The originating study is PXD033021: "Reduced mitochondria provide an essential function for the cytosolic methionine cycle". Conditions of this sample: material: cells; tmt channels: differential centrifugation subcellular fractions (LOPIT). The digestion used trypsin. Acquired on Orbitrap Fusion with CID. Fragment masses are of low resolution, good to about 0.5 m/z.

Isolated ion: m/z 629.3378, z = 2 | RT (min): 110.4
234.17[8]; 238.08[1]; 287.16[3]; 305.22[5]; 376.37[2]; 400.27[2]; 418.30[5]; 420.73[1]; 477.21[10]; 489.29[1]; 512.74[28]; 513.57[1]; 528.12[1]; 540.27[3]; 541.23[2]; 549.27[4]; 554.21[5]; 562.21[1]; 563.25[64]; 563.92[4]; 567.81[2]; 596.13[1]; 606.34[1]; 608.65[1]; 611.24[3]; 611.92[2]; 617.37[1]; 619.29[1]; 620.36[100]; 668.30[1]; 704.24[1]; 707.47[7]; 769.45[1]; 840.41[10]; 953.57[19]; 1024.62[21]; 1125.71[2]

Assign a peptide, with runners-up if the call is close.
#1 [TMT6plex]-YFQTALATN - firm

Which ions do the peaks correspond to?
prec-H2O 2+ = 620.36, b7 = 1024.62, b6 = 953.57, b5 = 840.41, y2 = 234.17, y3 = 305.22, y4 = 418.30, b2 = 540.27, y3-H2O = 287.16, b8 = 1125.71, b4 = 769.45